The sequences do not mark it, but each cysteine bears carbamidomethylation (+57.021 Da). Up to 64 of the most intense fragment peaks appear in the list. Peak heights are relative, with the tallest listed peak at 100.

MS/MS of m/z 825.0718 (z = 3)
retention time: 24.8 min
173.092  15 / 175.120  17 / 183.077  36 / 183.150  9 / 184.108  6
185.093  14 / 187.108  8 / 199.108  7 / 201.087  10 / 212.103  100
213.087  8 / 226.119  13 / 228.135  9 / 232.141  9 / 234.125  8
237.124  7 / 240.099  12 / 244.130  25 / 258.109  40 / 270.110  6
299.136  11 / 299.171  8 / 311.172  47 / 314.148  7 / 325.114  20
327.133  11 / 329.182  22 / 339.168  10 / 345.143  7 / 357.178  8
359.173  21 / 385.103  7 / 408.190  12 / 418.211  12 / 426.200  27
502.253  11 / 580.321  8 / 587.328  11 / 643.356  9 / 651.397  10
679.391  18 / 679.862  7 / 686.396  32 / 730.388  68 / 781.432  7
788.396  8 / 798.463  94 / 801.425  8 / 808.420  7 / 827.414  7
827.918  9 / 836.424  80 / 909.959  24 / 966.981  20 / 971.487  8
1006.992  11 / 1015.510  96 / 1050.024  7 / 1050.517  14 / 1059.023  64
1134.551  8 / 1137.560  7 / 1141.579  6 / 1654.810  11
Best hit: no peptide assigned

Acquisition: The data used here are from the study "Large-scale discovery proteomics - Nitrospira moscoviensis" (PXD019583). Sample species: Nitrospira moscoviensis. Sample details: strain: M-1; genome: NZ_CP011801.1; material: cells; medium: NOB mineral salts medium with nitrite; setting: membrane bioreactor, steady state; extract: membrane protein fraction (DDM solubilised). Protein digestion was performed with trypsin. Measurements were performed with Q Exactive as the instrument.